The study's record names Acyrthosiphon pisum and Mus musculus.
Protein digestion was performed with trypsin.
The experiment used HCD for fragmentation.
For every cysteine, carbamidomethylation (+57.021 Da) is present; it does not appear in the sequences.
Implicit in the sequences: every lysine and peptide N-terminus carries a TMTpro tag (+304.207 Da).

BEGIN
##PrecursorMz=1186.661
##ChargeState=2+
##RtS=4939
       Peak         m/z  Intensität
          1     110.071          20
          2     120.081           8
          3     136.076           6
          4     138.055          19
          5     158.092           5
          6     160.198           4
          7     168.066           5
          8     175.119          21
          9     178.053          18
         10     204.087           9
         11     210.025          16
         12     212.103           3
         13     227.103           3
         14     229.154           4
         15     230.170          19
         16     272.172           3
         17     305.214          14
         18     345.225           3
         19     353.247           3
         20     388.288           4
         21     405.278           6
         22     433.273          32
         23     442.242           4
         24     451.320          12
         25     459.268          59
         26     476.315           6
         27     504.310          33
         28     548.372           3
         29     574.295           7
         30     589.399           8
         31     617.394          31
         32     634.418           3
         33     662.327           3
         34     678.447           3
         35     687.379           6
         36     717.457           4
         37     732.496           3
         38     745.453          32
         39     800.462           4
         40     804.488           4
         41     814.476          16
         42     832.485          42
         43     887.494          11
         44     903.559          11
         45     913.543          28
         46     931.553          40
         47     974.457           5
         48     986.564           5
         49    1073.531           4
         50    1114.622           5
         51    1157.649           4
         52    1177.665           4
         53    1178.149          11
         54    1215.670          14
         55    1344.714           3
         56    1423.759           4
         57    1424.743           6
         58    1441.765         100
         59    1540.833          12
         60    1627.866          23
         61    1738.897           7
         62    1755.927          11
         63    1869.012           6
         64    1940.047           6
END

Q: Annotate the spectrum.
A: 175.119 y1 +R; 345.225 y3 +GL; 459.268 y4 +N; 574.295 y5 +D; 687.379 y6 +L; 800.462 y7 +I; 887.494 y8 +S; 986.564 y9 +V; 1114.622 y10 +Q; 1215.670 y11 +T; 1344.714 y12 +E; 1441.765 y13 +P; 1540.833 y14 +V; 1627.866 y15 +S; 1755.927 y16 +Q; 1869.012 y17 +L; 1940.047 y18 +A; 433.273 b1 +Q; 504.310 b2 +A; 617.394 b3 +L; 745.453 b4 +Q; 832.485 b5 +S; 931.553 b6 +V; 1157.649 b8 +PE; 158.092 y1-NH3; 442.242 y4-NH3; 1423.759 y13-H2O; 1424.743 y13-NH3; 1738.897 y16-NH3; 814.476 b5-H2O; 913.543 b6-H2O; 405.278 a1; 476.315 a2; 589.399 a3; 717.457 a4; 804.488 a5; 903.559 a6; 1177.665 prec-H2O 2+; 1178.149 prec-NH3 2+; 227.103 internal-PE; 305.214 cleaved tag

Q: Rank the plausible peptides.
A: QALQSVPETQVSILDNGLR - 99%